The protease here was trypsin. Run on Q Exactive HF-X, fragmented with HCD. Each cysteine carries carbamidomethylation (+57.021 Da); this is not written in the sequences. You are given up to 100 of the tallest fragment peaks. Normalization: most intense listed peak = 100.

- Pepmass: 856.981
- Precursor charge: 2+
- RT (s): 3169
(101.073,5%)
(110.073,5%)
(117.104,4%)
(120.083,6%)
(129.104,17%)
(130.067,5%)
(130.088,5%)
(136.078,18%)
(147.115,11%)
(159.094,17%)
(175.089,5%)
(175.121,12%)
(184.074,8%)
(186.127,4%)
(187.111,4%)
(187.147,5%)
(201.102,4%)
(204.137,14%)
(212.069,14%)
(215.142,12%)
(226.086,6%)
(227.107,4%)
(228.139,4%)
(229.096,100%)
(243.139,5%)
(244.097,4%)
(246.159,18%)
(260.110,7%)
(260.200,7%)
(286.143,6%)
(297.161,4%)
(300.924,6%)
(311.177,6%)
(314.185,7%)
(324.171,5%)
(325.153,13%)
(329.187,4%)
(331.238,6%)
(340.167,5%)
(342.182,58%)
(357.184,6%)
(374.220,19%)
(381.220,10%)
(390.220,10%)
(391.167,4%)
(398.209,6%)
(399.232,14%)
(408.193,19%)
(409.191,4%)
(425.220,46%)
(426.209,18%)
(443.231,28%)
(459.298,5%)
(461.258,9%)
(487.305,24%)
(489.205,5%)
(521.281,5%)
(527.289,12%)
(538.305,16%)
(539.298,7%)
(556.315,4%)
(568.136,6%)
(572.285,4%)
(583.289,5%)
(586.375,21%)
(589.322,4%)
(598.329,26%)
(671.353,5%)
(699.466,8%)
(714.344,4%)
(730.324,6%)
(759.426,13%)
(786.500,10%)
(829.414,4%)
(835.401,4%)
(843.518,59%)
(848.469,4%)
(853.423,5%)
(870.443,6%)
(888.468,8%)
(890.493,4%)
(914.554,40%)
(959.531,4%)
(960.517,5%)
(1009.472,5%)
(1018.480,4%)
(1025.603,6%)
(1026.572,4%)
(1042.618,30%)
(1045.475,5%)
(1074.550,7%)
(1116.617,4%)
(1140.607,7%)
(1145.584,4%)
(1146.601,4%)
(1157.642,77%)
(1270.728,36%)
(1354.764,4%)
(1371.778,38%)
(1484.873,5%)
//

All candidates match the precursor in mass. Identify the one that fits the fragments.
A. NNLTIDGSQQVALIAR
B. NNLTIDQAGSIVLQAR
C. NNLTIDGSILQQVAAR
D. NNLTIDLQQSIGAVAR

B, that is, NNLTIDQAGSIVLQAR.

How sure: very strong
Labelled peaks:
175.12 y1
246.16 y2
374.22 y3
487.31 y4
586.38 y5
699.47 y6
786.50 y7
843.52 y8
914.55 y9
1042.62 y10
1157.64 y11
1270.73 y12
1371.78 y13
1484.87 y14
229.10 b2
342.18 b3
443.23 b4
556.32 b5
870.44 b8
1140.61 y11-NH3
212.07 b2-NH3
324.17 b3-H2O
325.15 b3-NH3
425.22 b4-H2O
426.21 b4-NH3
538.31 b5-H2O
853.42 b8-NH3
201.10 a2
314.19 a3
848.47 precursor-NH3^2+
187.15 int(LT-CO)
215.14 int(LT)
228.14 int(NL)
244.10 int(DQ)
311.18 int(NLT-H2O)
329.19 int(NLT)
357.18 int(IDQ)
101.07 imm. Q